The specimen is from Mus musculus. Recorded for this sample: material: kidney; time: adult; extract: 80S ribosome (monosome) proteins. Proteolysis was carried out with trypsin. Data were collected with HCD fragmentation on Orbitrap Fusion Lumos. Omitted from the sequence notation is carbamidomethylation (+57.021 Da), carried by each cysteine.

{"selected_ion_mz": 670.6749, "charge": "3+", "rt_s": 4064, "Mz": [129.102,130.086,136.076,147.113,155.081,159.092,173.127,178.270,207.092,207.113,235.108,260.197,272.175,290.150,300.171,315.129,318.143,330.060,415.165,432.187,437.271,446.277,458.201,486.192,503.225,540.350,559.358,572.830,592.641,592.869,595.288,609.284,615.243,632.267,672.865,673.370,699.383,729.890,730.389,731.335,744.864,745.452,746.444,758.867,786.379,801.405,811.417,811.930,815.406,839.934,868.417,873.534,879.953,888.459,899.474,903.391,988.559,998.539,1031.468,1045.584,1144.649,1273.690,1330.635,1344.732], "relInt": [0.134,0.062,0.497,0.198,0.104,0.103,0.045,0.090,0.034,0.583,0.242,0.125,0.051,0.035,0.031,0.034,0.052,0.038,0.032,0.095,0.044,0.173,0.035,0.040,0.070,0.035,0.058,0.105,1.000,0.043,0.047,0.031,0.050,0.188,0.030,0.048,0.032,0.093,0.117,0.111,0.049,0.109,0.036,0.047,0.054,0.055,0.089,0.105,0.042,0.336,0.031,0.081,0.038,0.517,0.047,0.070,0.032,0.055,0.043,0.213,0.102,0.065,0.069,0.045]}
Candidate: YAPGYNAEVGDKWIWLK, probability 99%
PTMs: none
Elemental formula: C97H136N22O25
Monoisotopic mass: 2009.0047 Da
Precursor error: -0.9 ppm
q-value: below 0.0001
Protein's organism: Mus musculus
Precursor neutral mass: 2009.003 Da
Stretches of unproven order: Y1-A2, K12-W13
Fragment ions: 129.102 is y1-H2O | 130.086 is y1-NH3 | 136.076 is imm Y | 147.113 is y1 | 155.081 is internal PG | 159.092 is imm W | 207.113 is a2 | 235.108 is b2 | 260.197 is y2 | 272.175 is internal WI-CO | 300.171 is internal WI | 315.129 is internal NAE | 318.143 is internal PGY | 432.187 is internal PGYN | 437.271 is y6²⁺ | 446.277 is y3 | 503.225 is internal PGYNA | 559.358 is y4 | 572.830 is y9²⁺ | 592.641 is y15³⁺ | 632.267 is internal PGYNAE | 672.865 is y11²⁺ | 673.370 is y11²⁺+i | 729.890 is y12²⁺ | 730.389 is y12²⁺+i | 811.417 is y13²⁺ | 839.934 is y14²⁺ | 873.534 is y6 | 879.953 is y15-NH3²⁺ | 888.459 is y15²⁺ | 988.559 is y7 | 1045.584 is y8 | 1144.649 is y9 | 1273.690 is y10 | 1344.732 is y11